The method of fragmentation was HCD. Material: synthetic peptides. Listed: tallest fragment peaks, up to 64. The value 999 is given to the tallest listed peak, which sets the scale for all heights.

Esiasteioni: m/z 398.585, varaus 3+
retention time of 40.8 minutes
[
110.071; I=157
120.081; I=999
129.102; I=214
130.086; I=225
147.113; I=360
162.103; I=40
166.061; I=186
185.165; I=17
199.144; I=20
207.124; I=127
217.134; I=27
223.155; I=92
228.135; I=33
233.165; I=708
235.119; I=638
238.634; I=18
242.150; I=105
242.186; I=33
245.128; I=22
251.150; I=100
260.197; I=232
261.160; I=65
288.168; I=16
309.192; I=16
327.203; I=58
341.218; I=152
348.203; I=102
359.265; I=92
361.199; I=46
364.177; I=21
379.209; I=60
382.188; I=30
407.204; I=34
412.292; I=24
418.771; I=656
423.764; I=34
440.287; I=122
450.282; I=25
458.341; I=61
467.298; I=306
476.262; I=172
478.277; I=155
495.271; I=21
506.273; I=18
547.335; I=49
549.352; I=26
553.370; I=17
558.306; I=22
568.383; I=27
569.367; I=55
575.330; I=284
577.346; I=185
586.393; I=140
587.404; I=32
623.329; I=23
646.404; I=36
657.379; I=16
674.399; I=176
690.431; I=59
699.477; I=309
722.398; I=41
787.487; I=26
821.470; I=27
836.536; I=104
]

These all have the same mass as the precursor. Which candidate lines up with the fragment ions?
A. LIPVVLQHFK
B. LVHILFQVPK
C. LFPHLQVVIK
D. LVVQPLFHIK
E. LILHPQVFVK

C, that is, LFPHLQVVIK. Matches (b and y ions) = 1 for A, 1 for B, 10 for C, 3 for D and 1 for E.

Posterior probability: 0.99
Peak annotations: immonium F = 120.081, a2 = 233.165, y7^2+ = 418.771, internal PH = 235.119, y1 = 147.113, y6 = 699.477, y8^2+ = 467.298, internal PHLQV = 575.330, y2 = 260.197, y1-NH3 = 130.086, y1-H2O = 129.102, internal PHLQVV = 674.399, internal PHLQ = 476.262, immonium H = 110.071, internal HLQV = 478.277, internal LQV = 341.218, y5 = 586.393, internal PH-CO = 207.124, internal LQVV = 440.287, internal LQ = 242.150, y7 = 836.536, internal PHL = 348.203, internal HL = 251.150, y3 = 359.265, internal HL-CO = 223.155, b2 = 261.160, internal HLQ = 379.209, internal QVV = 327.203, y5-NH3 = 569.367, y2-H2O = 242.186, internal QV = 228.135, internal FPH = 382.188, internal FP-CO = 217.134, internal FP = 245.128, b4 = 495.271, internal VV = 199.144